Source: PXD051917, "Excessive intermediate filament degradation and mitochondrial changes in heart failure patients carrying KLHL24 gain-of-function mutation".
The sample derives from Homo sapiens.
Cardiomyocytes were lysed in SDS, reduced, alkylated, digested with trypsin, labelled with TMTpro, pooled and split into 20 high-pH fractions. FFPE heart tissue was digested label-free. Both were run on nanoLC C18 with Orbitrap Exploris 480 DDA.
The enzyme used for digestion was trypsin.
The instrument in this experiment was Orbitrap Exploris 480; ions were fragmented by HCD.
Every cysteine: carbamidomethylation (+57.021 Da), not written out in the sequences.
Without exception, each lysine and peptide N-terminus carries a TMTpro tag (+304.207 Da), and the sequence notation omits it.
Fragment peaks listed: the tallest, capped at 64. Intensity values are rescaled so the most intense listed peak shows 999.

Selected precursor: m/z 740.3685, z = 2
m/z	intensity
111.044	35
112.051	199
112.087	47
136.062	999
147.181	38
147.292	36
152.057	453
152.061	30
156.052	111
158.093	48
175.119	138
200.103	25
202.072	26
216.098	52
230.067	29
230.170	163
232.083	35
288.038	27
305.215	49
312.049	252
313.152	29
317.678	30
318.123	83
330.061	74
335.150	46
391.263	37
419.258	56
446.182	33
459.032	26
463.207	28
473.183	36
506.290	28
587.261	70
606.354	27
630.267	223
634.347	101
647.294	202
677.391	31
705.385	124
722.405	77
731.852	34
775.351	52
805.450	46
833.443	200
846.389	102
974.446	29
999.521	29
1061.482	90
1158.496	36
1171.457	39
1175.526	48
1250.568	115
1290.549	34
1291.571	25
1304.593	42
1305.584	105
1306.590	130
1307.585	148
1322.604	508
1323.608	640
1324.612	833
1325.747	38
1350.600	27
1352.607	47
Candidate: NSQAQPSQCR, probability 99%
Modifications: only the fixed ones; Chemical formula: C52[13C]7H99N19[15N]2O21S; Precursor error: +0.3 ppm; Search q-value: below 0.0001; From protein: Methionyl-tRNA formyltransferase, mitochondrial (MTFMT, Q96DP5); Protein positions: 357-366; Order taken from the database: P6-S7
Peak assignments: immonium R-NH3 (112.087), y1-NH3 (158.093), y1 (175.119), cleaved tag (305.215), int(QPS) (313.152), y2-NH3 (318.123), y2 (335.150), a1 (391.263), b1 (419.258), y3-NH3 (446.182), y3 (463.207), int(PSQC) (473.183), b2 (506.290), a3 (606.354), y5-NH3 (630.267), b3 (634.347), y5 (647.294), a4 (677.391), b4 (705.385), p-NH3++ (731.852), y6 (775.351), a5 (805.450), b5 (833.443), y7 (846.389), y8 (974.446), b7-H2O (999.521), y9 (1061.482)